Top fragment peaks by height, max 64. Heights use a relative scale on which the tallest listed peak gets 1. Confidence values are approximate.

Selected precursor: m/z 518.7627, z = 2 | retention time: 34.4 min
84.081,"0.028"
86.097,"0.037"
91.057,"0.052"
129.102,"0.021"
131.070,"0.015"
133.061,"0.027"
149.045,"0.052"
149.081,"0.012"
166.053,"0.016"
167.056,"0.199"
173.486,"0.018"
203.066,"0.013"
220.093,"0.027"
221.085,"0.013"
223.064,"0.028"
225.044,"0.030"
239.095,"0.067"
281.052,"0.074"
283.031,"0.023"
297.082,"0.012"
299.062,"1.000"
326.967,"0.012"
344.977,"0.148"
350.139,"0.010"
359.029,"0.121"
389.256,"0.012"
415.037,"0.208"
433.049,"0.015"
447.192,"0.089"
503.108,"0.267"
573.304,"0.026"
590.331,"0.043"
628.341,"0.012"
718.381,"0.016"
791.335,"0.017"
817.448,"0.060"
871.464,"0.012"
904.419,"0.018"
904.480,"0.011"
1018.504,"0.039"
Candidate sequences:
1. KFISNPPSM(ox) (prob. 0.90)
Mods: oxidation on M9
Monoisotopic mass: 1035.5059 Da
Matched intensity: 9%
Cleavages seen: 4 of 8
Protein: G1/S-specific cyclin-D1 (CCND1, P24385)
Taxon: Homo sapiens
Order taken from the database: K1-I3, S4-N5, P7-S8
Fragment ions: 166.053 = y1 | 350.139 = y3 | 447.192 = y4 | 389.256 = b3 | 590.331 = b5 | 871.464 = b8 | 573.304 = b5-NH3 | 84.081 = imm K-NH3 | 86.097 = imm L/I

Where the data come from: Sample organism: Homo sapiens. Sample conditions: run type: fraction series; strain: SK-N-MC expressing HLA-A*02:01; material: cells; health: Ewing sarcoma; treatment: untreated; extract: HLA class I peptides (bb7.2 immunoprecipitation); fraction: 7. These peptides were analyzed without prior protease digestion. Instrument | Orbitrap Fusion.